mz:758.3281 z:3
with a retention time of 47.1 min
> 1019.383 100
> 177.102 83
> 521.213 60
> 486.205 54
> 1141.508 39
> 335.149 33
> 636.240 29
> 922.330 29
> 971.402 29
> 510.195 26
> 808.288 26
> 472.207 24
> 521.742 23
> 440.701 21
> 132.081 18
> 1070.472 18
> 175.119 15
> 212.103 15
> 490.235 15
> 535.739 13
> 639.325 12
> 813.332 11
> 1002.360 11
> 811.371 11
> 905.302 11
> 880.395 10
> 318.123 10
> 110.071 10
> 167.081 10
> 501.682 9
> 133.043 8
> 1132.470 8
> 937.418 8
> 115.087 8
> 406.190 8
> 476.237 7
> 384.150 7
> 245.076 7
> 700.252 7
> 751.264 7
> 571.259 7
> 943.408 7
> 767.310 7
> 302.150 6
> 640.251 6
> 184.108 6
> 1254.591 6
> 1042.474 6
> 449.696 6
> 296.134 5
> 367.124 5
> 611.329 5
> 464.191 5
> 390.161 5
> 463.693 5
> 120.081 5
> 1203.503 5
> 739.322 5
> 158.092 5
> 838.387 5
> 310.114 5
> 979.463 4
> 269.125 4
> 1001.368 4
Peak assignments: 175.119 y1 +R, 335.149 y2 +C[+57.0215], 464.191 y3 +E, 521.213 y4 +G, 636.240 y5 +D, 751.264 y6 +D, 808.288 y7 +G, 922.330 y8 +N, 1019.383 y9 +P, 510.195 y9++, 1132.470 y10 +L, 1203.503 y11 +A, 302.150 b2 +[+57.0215]-FP, 639.325 b5 +SLH, 811.371 b7 +GD, 406.190 b7++, 971.402 b8 +C[+57.0215], 486.205 b8++, 1070.472 b9 +V, 535.739 b9++, 1141.508 b10 +A, 571.259 b10++, 1254.591 b11 +L, 158.092 y1-NH3, 318.123 y2-NH3, 310.114 y5-NH3++, 905.302 y8-NH3, 1001.368 y9-H2O, 1002.360 y9-NH3, 501.682 y9-NH3++, 177.102 a1, 611.329 a5, 943.408 a8, 1042.474 a9, 184.108 int PN-CO, 212.103 int PN, 269.125 int PNG, 384.150 int PNGD, 110.071 H immonium, 120.081 F immonium, 133.043 C(cam) immonium
Sequence: [+57.0215]-FPSLHGDC[+57.0215]VALPNGDDGEC[+57.0215]R
Confidence in the match: 0.60
Runners-up: FPSLH[+57.0215]GDC[+57.0215]VALPNGDDGEC[+57.0215]R (0.05)
Too few site-determining ions to place the modification firmly.
Measured neutral mass: 2271.962 Da

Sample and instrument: Sample organism: Mus musculus. Conditions of this sample: strain: CD1; material: plasma; extract: heparin-bound fraction; health: normal pancreas. The sample was digested using trypsin. Acquisition instrument: Q Exactive.